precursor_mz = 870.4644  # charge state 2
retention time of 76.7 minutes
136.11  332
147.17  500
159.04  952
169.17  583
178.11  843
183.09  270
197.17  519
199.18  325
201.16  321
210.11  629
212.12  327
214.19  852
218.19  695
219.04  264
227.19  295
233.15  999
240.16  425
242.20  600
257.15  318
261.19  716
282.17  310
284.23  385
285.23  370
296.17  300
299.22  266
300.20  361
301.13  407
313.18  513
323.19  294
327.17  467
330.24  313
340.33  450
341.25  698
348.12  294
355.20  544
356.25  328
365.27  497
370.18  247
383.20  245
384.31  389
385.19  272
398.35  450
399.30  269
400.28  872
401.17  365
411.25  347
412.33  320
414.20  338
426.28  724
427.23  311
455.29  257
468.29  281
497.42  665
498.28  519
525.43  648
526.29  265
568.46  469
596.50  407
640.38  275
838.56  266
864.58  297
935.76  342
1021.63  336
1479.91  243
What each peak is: 147.17 = y1 +K | 218.19 = y2 +A | 365.27 = y3 +F | 864.58 = y8 | 935.76 = y9 +A | 468.29 = y9++ | 1479.91 = y14 | 261.19 = b2 +M(ox)L | 348.12 = b3 +S | 330.24 = b3-H2O | 233.15 = a2
Best hit: M(ox)LSAEEKASVLSLFAK (0.99)
PTMs: oxidation on M1; Chemical formula: C77H130N18O25S; Precursor error: -1.9 ppm; Matched intensity: 18%; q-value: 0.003

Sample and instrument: Proteolysis was carried out with trypsin. Fragmentation was carried out by HCD. Fragments were measured at unit resolution, so match them within 0.5 m/z.